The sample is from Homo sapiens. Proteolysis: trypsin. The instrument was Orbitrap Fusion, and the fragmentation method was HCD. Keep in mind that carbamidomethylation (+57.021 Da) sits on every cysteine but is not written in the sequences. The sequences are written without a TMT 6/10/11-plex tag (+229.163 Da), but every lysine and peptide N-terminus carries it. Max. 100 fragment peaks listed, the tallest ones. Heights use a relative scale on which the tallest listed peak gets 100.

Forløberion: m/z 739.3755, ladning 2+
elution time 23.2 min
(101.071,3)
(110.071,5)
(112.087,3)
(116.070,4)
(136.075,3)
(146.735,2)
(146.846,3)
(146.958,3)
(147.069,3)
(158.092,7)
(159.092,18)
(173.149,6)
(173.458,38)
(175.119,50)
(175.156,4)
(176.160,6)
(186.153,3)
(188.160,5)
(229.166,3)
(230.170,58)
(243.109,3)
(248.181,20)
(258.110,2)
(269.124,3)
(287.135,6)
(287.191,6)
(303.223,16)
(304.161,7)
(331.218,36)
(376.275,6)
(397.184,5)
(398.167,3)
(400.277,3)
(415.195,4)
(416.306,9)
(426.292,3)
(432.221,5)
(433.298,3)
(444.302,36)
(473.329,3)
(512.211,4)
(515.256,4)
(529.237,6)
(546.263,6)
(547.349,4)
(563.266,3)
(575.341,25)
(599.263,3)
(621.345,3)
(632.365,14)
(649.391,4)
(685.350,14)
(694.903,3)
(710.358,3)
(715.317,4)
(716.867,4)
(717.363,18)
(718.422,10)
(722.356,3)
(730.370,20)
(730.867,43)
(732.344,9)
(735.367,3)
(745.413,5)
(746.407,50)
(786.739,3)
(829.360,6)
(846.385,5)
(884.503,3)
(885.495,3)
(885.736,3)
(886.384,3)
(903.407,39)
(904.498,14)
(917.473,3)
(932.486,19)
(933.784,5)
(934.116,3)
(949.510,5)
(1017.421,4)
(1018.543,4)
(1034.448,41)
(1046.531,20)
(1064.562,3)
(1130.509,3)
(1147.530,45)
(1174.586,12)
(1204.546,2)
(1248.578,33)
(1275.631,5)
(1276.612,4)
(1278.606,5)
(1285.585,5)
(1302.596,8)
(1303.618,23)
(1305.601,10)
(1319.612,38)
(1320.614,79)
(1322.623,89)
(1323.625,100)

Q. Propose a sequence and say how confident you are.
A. TLMGNWNQER
ID confidence: high

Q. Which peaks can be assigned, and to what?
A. imm(Q) (101.071) | imm(R-NH3) (112.087) | y(1)-NH3 (158.092) | imm(W) (159.092) | y(1) (175.119) | tag ion (230.170) | int NQ (243.109) | int QE (258.110) | y(2)-NH3 (287.135) | a(1) (303.223) | y(2) (304.161) | b(1) (331.218) | y(3)-NH3 (415.195) | a(2) (416.306) | b(2)-H2O (426.292) | y(3) (432.221) | b(2) (444.302) | y(4)-NH3 (529.237) | y(4) (546.263) | a(3) (547.349) | b(3) (575.341) | b(4) (632.365) | y(5)-NH3 (715.317) | prec-H2O²⁺ (730.370) | prec-NH3²⁺ (730.867) | y(5) (732.344) | b(5) (746.407) | y(6)-NH3 (829.360) | y(6) (846.385) | y(7)-NH3 (886.384) | y(7) (903.407) | a(6) (904.498) | b(6) (932.486) | y(8)-NH3 (1017.421) | y(8) (1034.448) | b(7) (1046.531) | y(9)-NH3 (1130.509) | y(9) (1147.530) | b(8) (1174.586)

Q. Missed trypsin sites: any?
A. No missed sites.

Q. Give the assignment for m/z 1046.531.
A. The signal at m/z 1046.531 is annotated b(7): the first 7 residues (TLMGNWN), charge 1+.

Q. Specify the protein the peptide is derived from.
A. Cilia- and flagella-associated protein 68 (CFAP68, Q9H5F2), residues 68 to 77.